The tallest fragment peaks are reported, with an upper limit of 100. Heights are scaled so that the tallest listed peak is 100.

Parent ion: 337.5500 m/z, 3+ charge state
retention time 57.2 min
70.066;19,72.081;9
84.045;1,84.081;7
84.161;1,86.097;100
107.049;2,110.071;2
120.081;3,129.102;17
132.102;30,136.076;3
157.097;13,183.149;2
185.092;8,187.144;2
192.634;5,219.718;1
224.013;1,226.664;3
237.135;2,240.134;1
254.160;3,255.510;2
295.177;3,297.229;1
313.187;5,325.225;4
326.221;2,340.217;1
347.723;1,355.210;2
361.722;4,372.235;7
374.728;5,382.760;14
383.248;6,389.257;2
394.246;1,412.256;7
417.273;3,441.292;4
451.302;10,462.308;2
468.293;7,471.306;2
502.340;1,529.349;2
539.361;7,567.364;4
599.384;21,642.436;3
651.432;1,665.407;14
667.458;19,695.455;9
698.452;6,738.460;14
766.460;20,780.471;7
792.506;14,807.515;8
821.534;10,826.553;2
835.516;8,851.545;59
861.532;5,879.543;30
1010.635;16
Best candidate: SPKVPRTLL, high, 99%
Mods: none | Backbone bonds with an ion: 8 of 8 | From protein: Signal-induced proliferation-associated protein 1 (SIPA1, Q96FS4) | Location: 314-322 | Taxon: Homo sapiens | Observed mass: 1009.628 Da
Annotated peaks: 86.097 imm(L/I) | 851.545 a8 | 879.543 b8 | 132.102 y1 | 599.384 y5 | 766.460 b7 | 70.066 imm(P) | 1010.635 prec | 665.407 b6 | 738.460 a7 | 157.097 b3++ | 72.081 imm(V) | 185.092 b2 | 84.081 imm(K-NH3) | 412.256 b4 | 468.293 PRTL internal | 698.452 y6 | 374.728 b7-H2O++ | 861.532 b8-H2O | 313.187 b3 | 325.225 PKV internal | 295.177 b3-H2O | 254.160 PR internal | 355.210 PRT internal | 826.553 y7 | 462.308 y8++ | 502.340 y4 | 394.246 b4-H2O

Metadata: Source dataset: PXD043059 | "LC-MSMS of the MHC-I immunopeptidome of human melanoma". Taxonomy: Homo sapiens. Conditions of this sample: extract: MHC class I immunoprecipitated peptides. The workflow contained no protease digestion step. Note that the instrument was orbitrap.